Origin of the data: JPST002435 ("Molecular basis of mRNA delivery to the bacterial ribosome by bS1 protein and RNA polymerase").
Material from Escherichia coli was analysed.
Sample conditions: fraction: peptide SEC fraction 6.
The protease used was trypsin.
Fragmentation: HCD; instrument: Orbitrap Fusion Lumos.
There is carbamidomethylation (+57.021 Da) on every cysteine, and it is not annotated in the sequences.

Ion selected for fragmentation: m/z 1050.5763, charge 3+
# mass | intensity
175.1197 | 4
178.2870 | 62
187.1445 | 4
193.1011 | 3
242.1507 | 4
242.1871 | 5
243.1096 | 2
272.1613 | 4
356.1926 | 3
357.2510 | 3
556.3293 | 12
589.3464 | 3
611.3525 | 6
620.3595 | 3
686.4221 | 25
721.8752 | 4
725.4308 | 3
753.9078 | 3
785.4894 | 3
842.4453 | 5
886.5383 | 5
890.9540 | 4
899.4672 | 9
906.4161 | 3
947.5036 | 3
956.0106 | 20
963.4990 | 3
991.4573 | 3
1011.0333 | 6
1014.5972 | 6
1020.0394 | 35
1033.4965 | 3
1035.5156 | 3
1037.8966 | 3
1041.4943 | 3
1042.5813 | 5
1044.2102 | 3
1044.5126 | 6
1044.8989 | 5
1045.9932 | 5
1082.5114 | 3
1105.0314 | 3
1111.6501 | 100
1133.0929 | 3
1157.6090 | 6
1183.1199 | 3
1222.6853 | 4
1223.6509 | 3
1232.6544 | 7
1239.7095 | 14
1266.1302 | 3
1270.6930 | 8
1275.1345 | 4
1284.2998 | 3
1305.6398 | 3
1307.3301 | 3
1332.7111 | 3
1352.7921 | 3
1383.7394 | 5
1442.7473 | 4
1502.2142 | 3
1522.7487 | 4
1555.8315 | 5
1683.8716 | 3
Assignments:
- 175.1197: y1
- 686.4221: y6
- 785.4894: y7
- 886.5383: y8
- 1014.5972: y10
- 1111.6501: y11
- 556.3293: y11^2
- 1239.7095: y12
- 620.3595: y12^2
- 1352.7921: y13
- 1332.7111: y25^2
- 272.1613: b3
- 1042.5813: b10
- 1157.6090: b11
- 1270.6930: b12
- 1442.7473: b14
- 721.8752: b14^2
- 1555.8315: b15
- 1683.8716: b16
- 842.4453: b16^2
- 899.4672: b17^2
- 956.0106: b18^2
- 1020.0394: b19^2
- 1183.1199: b23^2
- 1232.6544: b24^2
- 1222.6853: y12-NH3
- 611.3525: y12-H2O^2
- 890.9540: b17-NH3^2
- 947.5036: b18-NH3^2
- 1011.0333: b19-H2O^2
- 1223.6509: b24-H2O^2
- 187.1445: a2
- 1044.8989: p-NH3^3
- 242.1507: internal LQ
- 242.1871: internal KI
- 243.1096: internal QN
- 356.1926: internal LQN
Candidate peptides:
* TLGLTGEEKIDIGDLQNLQPGATVPVTLTR - high
Modifications: none
Monoisotopic mass: 3148.6980 Da
Precursor error: +2.9 ppm